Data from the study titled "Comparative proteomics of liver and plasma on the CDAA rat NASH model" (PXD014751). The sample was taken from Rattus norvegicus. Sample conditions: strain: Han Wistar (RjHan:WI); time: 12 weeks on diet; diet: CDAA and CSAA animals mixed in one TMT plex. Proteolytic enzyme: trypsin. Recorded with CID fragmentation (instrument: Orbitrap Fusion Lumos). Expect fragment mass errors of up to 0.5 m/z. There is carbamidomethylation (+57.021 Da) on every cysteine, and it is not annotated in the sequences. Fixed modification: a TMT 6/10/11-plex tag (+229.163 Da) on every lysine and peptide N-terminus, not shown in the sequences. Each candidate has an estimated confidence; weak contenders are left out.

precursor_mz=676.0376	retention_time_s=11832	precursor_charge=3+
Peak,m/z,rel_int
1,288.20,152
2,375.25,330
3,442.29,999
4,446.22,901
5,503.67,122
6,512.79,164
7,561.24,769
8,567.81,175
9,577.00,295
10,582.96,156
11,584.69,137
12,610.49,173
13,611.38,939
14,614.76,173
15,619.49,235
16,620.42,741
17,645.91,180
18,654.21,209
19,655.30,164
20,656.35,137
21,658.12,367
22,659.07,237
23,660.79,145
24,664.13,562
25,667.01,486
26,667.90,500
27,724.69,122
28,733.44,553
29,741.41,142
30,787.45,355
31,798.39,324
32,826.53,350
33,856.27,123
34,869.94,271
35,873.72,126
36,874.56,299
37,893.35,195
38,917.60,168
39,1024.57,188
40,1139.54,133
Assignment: LVPDSGPEQSLLDASLR (0.99)
Modified residues: only the fixed ones
Theoretical neutral mass: 2025.0945 Da
Mass error: -1.8 ppm
Intensity explained: 70%
Bond coverage: 10 of 16
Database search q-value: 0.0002
Source protein: Formimidoyltransferase-cyclodeaminase (Ftcd, O88618)
Measured neutral mass: 2025.091 Da
Residues the ladder does not order: L1-V2, P3-S5, P7-E8, L16-R17
Peak identities:
  288.20 y2
  375.25 y3
  446.22 y4
  561.24 y5
  787.45 y7
  874.56 y8
  614.76 y11++
  442.29 b2
  741.41 b5
  798.39 b6
  1024.57 b8
  512.79 b8++
  577.00 b9++
  620.42 b10++
  733.44 b12++
  826.53 b14++
  869.94 b15++
  503.67 b8-H2O++
  567.81 b9-H2O++
  611.38 b10-H2O++
  667.90 b11-H2O++
  917.60 b16-H2O++